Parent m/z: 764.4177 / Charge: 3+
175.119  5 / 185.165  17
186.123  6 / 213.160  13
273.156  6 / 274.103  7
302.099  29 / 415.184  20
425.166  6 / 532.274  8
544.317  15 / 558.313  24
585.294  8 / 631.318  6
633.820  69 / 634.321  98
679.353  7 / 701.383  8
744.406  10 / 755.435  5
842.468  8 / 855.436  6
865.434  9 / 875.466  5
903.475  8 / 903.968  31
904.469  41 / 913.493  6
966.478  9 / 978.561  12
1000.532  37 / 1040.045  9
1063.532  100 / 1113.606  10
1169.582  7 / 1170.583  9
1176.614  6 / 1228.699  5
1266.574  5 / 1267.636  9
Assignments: y1 +R 175.12, y6 679.35, y7 +W 865.43, y8 +T 966.48, y9 +P 1063.53, y9++ 532.27, y10 +I 1176.61, y15++ 855.44, y16++ +P 903.97, y19++ +SGK 1040.05, b2 +VL 213.16, b10 978.56, b11++ +H 558.31, b12 +I 1228.70, b19-H2O++ 1000.53, a2 185.17, int GK 186.12, int SGK 273.16, int PPLEGH 631.32, y16++ 13C 904.47
First choice: VLSGKPPLEGHIPTWGFNSVR [confident, 99%]
Modifications: none
Precursor error: +3.9 ppm
Share of listed intensity explained: 51%
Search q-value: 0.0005
Protein: ADP-ribosylation factor-like protein 10 (ARL10, Q8N8L6)
Order taken from the database: V1-L2, S3-K5, P7-G10, G16-V20

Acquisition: The sample was taken from Homo sapiens. Recorded for this sample: material: anti-Flag immunoprecipitate from whole-cell lysate; extract: Flag affinity pull-down, SDS-PAGE gel bands. Enzyme: trypsin. Mass spectrometer Q Exactive HF, fragmentation HCD.